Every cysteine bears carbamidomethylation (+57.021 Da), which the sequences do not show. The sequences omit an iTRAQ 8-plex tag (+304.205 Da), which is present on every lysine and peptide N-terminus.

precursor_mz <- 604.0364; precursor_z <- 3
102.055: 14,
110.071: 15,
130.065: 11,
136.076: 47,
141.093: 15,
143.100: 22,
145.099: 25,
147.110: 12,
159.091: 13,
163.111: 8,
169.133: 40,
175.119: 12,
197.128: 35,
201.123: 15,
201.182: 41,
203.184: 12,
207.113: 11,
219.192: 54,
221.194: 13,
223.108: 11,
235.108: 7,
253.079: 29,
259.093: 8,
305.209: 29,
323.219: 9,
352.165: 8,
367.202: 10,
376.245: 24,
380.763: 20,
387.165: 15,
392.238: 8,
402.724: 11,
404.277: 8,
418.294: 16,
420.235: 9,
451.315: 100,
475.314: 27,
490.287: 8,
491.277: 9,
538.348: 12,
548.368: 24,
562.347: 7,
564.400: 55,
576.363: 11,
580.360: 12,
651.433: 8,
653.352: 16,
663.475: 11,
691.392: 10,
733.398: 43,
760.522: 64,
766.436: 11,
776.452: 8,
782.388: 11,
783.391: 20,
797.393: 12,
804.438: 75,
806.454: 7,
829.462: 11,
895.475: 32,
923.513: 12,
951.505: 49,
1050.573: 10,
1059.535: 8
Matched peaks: [(451.315, "y1"), (564.400, "y2"), (663.475, "y3"), (760.522, "y4"), (380.763, "y4²⁺"), (376.245, "b1"), (475.314, "b2"), (733.398, "b4"), (804.438, "b5"), (951.505, "b6"), (1050.573, "b7"), (576.363, "a3"), (923.513, "a6"), (102.055, "imm. E"), (305.209, "intact tag")]
Best match: AVEEAFVPVIK
Certainty: confident, 99%
PTMs: only the fixed ones | Elemental formula: C71[13C]14H140N18[15N]2O22 | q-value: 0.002 | Protein match: Poly(A) polymerase (C7M84_019266, A0A423SF98) | Organism: Penaeus vannamei | Order not shown by the fragments: none

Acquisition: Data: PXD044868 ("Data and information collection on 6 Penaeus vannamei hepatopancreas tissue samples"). Organism(s): Penaeus vannamei. Sample details: material: hepatopancreas; treatment: white spot syndrome virus infection; time: 12 h post infection. Peptides were produced with trypsin as the protease. Data were collected on Q Exactive HF.